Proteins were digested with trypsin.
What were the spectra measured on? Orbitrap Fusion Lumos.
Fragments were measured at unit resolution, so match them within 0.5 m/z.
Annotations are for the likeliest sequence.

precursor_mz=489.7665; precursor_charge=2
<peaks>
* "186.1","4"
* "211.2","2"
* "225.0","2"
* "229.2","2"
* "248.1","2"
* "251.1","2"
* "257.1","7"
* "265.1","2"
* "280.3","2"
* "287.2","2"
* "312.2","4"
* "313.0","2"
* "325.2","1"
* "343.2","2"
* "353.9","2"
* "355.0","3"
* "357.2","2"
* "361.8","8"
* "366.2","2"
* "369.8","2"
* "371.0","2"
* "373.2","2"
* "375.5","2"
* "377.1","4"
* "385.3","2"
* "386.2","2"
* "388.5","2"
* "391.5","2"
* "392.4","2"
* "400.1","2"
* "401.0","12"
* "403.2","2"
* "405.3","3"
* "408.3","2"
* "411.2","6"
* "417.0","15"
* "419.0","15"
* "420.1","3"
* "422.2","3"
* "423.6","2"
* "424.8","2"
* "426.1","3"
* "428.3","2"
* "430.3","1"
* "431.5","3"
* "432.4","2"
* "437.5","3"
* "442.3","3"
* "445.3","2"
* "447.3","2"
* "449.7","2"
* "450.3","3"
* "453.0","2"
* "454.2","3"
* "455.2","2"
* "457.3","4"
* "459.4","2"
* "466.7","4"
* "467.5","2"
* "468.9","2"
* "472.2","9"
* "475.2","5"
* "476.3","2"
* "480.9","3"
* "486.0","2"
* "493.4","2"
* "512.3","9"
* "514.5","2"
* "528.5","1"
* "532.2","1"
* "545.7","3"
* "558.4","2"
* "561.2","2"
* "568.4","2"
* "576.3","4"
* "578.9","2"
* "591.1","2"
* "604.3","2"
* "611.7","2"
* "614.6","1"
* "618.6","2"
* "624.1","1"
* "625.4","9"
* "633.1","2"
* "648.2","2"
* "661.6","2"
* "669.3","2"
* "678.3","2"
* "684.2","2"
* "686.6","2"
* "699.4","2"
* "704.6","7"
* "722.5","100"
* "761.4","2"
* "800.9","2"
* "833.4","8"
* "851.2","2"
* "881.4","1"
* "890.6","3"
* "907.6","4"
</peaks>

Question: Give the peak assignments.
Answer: 411.2 y3+ | 512.3 y4+ | 625.4 y5+ | 722.5 y6+ | 361.8 y6++ | 907.6 y8+ | 257.1 b3+ | 568.4 b6+ | 833.4 y7-NH3+ | 417.0 y7-H2O++ | 890.6 y8-NH3+ | 450.3 b5-NH3+ | 229.2 a3+

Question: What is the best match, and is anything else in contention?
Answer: AGQPLTYTK, 99%

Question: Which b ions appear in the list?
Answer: b3 and b6.